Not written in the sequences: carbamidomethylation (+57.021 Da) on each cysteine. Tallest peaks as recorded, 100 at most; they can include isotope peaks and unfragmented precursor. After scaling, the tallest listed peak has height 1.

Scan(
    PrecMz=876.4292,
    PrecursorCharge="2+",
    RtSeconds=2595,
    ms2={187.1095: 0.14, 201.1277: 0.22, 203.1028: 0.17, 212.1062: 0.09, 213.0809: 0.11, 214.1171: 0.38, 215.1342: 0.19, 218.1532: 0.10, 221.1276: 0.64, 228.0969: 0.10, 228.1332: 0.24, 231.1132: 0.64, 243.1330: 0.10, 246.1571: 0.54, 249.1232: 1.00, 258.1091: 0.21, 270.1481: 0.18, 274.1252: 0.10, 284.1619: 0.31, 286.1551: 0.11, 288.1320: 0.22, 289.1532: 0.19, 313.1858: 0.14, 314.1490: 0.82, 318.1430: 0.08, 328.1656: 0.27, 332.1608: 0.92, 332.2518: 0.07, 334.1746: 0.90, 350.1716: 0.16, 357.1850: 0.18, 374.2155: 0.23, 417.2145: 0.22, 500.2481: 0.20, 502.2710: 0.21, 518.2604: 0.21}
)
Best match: SVFTTVQESEAAQQAR
Posterior probability: 0.50
Neutral mass: 1750.844 Da
Fragment annotation: 187.11 -> b2, 246.16 -> y2, 332.16 -> FTT-18 internal, 334.17 -> b3, 350.17 -> FTT internal, 357.19 -> y3-17, 374.22 -> y3, 417.21 -> b4-18, 502.27 -> y4, 518.26 -> b5-18

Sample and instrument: Sample conditions: extract: tryptic peptide digest. Digestion was done with trypsin. Instrument of acquisition: timsTOF HT.